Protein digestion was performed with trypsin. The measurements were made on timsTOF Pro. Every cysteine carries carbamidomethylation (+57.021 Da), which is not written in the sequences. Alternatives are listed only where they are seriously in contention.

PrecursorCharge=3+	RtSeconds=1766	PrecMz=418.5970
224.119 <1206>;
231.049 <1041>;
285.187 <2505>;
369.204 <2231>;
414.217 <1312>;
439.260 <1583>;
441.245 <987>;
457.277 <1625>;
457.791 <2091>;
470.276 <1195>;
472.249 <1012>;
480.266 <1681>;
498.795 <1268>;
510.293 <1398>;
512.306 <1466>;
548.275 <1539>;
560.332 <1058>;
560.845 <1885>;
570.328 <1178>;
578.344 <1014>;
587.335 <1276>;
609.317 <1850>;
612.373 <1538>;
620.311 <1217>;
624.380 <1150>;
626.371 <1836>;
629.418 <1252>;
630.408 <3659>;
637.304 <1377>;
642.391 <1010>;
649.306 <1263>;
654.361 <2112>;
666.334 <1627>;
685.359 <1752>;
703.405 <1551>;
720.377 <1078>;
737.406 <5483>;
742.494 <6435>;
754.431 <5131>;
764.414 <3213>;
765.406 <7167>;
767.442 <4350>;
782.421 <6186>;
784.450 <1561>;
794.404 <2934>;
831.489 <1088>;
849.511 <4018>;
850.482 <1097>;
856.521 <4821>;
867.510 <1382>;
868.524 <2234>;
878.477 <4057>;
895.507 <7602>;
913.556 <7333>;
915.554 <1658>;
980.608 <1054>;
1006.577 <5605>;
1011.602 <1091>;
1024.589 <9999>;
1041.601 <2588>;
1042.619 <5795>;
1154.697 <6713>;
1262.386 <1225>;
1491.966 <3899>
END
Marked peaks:
y10-NH3 1024.589
b9 895.507
y9 913.556
y11 1154.697
y7 742.494
y8 856.521
b9-NH3 878.477
y10 1041.601
y9++ 457.277
b9-H2O++ 439.260
y6-NH3 612.373
a9 867.510
y6 629.418
Proposed peptides:
#1 VLQGNLGRGVIK: very strong
Mods: none; Elemental formula: C55H100N18O15; Calculated monoisotopic mass: 1252.7616 Da; Backbone bonds with an ion: 7 of 11; Measured neutral mass: 1252.769 Da; Order taken from the database: G7-G9, V10-K12